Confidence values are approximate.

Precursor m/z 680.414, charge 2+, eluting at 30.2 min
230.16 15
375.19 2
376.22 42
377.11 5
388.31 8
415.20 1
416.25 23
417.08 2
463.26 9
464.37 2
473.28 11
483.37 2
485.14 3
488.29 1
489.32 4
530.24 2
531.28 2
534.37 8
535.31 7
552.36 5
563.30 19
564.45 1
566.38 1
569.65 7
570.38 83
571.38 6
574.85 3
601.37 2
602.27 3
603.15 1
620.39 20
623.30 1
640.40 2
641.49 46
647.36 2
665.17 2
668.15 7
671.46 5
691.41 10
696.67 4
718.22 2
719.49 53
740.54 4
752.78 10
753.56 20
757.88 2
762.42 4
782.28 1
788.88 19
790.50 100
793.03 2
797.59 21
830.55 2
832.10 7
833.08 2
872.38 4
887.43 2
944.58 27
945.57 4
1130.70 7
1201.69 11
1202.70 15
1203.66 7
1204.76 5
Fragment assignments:
y1 376.22
y2 473.28
y3 570.38
y4 641.49
y5 740.54
y6 797.59
y7 944.58
b1 416.25
b2 563.30
b3 620.39
b4 719.49
b5 790.50
b6 887.43
y3-H2O 552.36
b3-H2O 602.27
a1 388.31
a4 691.41
a5 762.42
precursor-H2O(2+) 671.46
y1 iso1 377.11
b1 iso1 417.08
b2 iso1 564.45
y3 iso1 571.38
b3-H2O iso1 603.15
y7 iso1 945.57
What it could be:
1. (+229.16)-WFGVAPPK(+229.16) (confidence 99%)
Molecular formula: C62[13C]8H104N12[15N]2O13
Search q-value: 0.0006

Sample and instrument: The sample analysed here came from Homo sapiens. Sample conditions: material: cell line lysate. Protease used: trypsin. Instrument: Orbitrap Fusion, CID. Fragment masses are of low resolution, good to about 0.5 m/z.